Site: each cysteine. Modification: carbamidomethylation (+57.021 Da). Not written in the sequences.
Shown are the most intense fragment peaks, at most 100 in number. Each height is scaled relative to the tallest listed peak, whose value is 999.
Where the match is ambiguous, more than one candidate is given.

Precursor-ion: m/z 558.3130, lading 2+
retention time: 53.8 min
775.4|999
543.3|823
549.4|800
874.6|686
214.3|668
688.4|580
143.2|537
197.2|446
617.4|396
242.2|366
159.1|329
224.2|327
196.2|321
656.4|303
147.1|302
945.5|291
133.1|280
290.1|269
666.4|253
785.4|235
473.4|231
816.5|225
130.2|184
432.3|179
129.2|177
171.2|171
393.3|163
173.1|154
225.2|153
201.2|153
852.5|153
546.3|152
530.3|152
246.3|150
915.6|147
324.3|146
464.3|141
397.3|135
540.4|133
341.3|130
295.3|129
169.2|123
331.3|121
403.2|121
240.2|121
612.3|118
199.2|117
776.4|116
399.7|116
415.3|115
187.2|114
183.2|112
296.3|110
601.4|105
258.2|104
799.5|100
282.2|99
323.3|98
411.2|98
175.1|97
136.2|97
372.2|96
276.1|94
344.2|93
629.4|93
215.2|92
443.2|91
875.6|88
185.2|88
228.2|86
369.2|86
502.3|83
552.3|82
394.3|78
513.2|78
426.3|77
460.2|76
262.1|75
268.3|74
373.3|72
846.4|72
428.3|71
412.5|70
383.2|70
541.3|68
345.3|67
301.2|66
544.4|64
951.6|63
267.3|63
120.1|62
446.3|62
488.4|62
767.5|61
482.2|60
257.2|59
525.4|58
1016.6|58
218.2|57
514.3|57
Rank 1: QLVSAANWVK - possible, 50% / QIVSAANWVK - possible, 50%
Mass alone cannot separate the I and L versions.
Fragment matches (best match):
- y1-H2O, 129.2
- y1, 147.1
- immonium W, 159.1
- a2, 214.3
- b2-H2O, 224.2
- y2-H2O, 228.2
- b2, 242.2
- y2, 246.3
- b3-H2O, 323.3
- b3-NH3, 324.3
- b3, 341.3
- b4-NH3, 411.2
- y3-NH3, 415.3
- b4, 428.3
- y3, 432.3
- y4, 546.3
- prec-H2O²⁺, 549.4
- b6-H2O, 552.3
- y5, 617.4
- b7-H2O, 666.4
- y6, 688.4
- y7, 775.4
- y7 isotope, 776.4
- b8-H2O, 852.5
- y8, 874.6
- y8 isotope, 875.6
- b9-H2O, 951.6

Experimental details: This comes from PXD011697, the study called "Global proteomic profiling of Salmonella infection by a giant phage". Recorded for this sample: organism: Salmonella enterica serovar Typhimurium; material: cells; medium: M9CA medium with glucose. The peptides result from digestion with trypsin. Instrument of acquisition: Orbitrap Fusion Lumos. Fragments were measured at unit resolution, so match them within 0.5 m/z.